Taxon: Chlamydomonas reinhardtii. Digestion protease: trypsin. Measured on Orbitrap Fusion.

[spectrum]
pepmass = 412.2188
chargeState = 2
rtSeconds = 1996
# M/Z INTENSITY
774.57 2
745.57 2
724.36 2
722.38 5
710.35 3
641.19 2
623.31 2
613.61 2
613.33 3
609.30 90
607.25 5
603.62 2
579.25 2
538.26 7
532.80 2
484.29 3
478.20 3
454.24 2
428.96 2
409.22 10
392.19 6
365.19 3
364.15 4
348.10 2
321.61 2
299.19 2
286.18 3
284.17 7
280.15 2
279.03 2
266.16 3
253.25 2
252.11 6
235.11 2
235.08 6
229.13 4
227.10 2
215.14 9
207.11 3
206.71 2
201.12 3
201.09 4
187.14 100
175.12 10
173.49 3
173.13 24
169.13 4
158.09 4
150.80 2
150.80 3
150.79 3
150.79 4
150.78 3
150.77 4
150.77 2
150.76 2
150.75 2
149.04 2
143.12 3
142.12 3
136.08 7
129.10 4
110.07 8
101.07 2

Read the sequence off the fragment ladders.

Neutral mass 822.423 Da (precursor m/z 412.2188, 2+).

y ladder as read from the C-terminus, with water plus a proton (19.018) as the base:
y1 175.12: +156.10 = R
y3 409.22: +234.10 = possibly A + Y, or F + S, or H + P (order not shown)
y4 538.26: +129.04 = E
y5 609.30: +71.04 = A
y6 722.38: +113.08 = L/I
Subtract the last y ion from the whole peptide (MH+): 101.05 = T

b series, reading in from the N-terminus, initial value a proton (1.007):
b2 215.14: +214.13 = possibly L/I + T (order not shown)
b3 286.18: +71.04 = A

From these steps alone: TLAE<234.10>R. Read L as L or I.

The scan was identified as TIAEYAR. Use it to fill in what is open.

- YA: calculated 234.100, observed 234.10
The whole peptide comes to 822.424 Da, against 822.423 measured.

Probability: 99%
Identified fragments: 187.14 a2, 609.30 y5, 175.12 y1, 409.22 y3, 215.14 b2, 136.08 immonium Y, 538.26 y4, 392.19 y3-NH3, 722.38 y6, 158.09 y1-NH3, 364.15 int AEY, 201.09 int AE, 229.13 y2-NH3, 286.18 b3, 207.11 int YA-CO, 235.11 int YA